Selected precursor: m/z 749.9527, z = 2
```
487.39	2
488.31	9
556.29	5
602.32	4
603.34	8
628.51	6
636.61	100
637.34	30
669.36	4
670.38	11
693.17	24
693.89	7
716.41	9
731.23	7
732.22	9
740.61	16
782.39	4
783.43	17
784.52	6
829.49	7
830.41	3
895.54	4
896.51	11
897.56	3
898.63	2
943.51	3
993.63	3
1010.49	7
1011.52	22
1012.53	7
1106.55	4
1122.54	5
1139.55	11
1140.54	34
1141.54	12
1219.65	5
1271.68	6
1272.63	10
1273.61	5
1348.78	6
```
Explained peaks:
mz,ion
488.31,b4
556.29,y4
603.34,b5
636.61,y10++
670.38,y5
716.41,b6
783.43,y6
784.52,y6 isotope
829.49,b7
830.41,b7 isotope
896.51,y7
897.56,y7 isotope
943.51,b8
993.63,y8-H2O
1011.52,y8
1012.53,y8 isotope
1106.55,b9
1122.54,y9-H2O
1140.54,y9
1141.54,y9 isotope
1219.65,b10
1272.63,y10
1273.61,y10 isotope
1348.78,b11
Ranked matches:
  ILK[+4.0251]EDILNYLEK[+4.0251] (confidence 99%)
Modified residues: a SILAC label on K3 and a SILAC label on K12 | Precursor mass error: +1.0 ppm | Explained intensity: 68% | Protein's organism: Homo sapiens | Order not shown by the fragments: none

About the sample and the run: Sampled organism(s): Homo sapiens. Sample conditions: strain: 293T; material: cell lysate; extract: streptavidin affinity purification. The proteins underwent trypsin digestion. Spectrometer: LTQ Orbitrap Velos. Fragment tolerance: 0.5 m/z.